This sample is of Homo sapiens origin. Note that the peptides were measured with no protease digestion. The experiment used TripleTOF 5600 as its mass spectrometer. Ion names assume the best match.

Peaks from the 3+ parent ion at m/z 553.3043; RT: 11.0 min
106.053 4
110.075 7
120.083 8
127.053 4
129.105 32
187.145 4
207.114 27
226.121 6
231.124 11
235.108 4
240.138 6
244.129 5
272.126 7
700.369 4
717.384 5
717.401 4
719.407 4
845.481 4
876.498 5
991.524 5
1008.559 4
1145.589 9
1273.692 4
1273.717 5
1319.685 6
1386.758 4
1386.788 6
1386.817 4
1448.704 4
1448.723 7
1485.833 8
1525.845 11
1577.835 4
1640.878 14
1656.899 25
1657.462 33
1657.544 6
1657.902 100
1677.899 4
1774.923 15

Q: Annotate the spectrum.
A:
* 717.384 = y6
* 845.481 = y7 +K
* 1008.559 = y8 +Y
* 1145.589 = y9 +H
* 1273.692 = y10 +K
* 1386.788 = y11 +I
* 1485.833 = y12 +V
* 272.126 = b3 +GDV
* 1525.845 = b13
* 700.369 = y6-NH3
* 991.524 = y8-NH3
* 244.129 = a3
* 1657.902 = prec

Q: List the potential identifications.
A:
* GDVIKHYKIRSLDN - 0.99